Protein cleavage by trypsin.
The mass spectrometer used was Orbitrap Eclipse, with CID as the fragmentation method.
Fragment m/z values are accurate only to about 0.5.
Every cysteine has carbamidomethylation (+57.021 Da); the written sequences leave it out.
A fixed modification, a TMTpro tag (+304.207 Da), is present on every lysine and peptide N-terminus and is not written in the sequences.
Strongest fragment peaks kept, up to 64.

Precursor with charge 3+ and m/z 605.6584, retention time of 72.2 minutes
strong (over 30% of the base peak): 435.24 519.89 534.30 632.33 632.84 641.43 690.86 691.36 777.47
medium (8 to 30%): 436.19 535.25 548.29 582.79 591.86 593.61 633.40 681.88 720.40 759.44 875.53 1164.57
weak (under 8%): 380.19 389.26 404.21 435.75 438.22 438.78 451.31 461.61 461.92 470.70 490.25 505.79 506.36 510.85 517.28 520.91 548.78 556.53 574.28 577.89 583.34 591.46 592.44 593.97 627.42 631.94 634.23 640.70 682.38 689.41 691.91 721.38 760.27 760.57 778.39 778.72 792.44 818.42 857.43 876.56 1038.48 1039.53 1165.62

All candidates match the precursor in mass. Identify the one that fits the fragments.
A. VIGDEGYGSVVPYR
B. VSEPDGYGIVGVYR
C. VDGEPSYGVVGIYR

Answer: A

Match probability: 99%
Fragment annotation: 632.33 b10-18(2+), 534.30 y4, 690.86 b11(2+), 435.24 y3, 641.43 b10(2+), 519.89 b7(2+), 777.47 y7, 875.53 b6, 591.86 b9(2+), 548.29 b8(2+), 633.40 y5, 582.79 b9-18(2+), 681.88 b11-18(2+), 535.25 y4+i, 1164.57 b9-18, 759.44 y7-18, 720.40 y6, 818.42 b5, 876.56 b6+i, 778.39 y7+i, 404.21 b1, 490.25 y9-18(2+), 470.70 y8(2+), 1165.62 b9-18+i, 689.41 b4, 1038.48 b7, 634.23 y5+i, 721.38 y6+i, 760.27 y7-18+i